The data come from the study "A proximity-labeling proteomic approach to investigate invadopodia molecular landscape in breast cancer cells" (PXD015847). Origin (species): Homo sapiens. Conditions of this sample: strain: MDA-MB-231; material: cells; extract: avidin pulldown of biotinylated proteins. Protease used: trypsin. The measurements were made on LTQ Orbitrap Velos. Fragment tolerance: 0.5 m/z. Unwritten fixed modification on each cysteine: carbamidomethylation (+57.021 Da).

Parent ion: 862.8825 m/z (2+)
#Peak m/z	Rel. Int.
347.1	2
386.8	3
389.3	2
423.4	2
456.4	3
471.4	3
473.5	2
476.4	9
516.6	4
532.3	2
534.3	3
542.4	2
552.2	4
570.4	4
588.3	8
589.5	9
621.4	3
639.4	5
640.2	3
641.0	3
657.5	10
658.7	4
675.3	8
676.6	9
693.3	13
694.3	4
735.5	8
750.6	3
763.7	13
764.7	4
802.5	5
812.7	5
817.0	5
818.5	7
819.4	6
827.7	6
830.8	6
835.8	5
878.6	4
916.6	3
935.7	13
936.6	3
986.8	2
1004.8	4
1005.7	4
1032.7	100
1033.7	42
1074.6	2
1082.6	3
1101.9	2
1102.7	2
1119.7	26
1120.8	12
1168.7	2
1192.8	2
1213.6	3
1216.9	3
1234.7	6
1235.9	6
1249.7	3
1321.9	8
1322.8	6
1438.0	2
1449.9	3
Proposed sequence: GSSGDSDSPGS(+27.99)SSLSLTR
Est. probability: 60%
Competing matches: GSSGDSDSPGSS(+27.99)SLSLTR - 20%; GSSGDSDSPGSSS(+27.99)LSLTR - 5%
Taxon: Homo sapiens; Precursor neutral mass: 1723.750 Da
Marked peaks, taking the likeliest candidate: 389.3 -> y3+ | 476.4 -> y4+ | 588.3 -> b7-H2O+ | 589.5 -> y5+ | 675.3 -> b8-H2O+ | 676.6 -> y6+ | 693.3 -> b8+ | 694.3 -> b8+ isotope | 763.7 -> y7+ | 764.7 -> y7+ isotope | 878.6 -> y8+ | 935.7 -> y9+ | 936.6 -> y9+ isotope | 1032.7 -> y10+ | 1033.7 -> y10+ isotope | 1119.7 -> y11+ | 1120.8 -> y11+ isotope | 1234.7 -> y12+ | 1235.9 -> y12+ isotope | 1249.7 -> b14+ | 1321.9 -> y13+ | 1322.8 -> y13+ isotope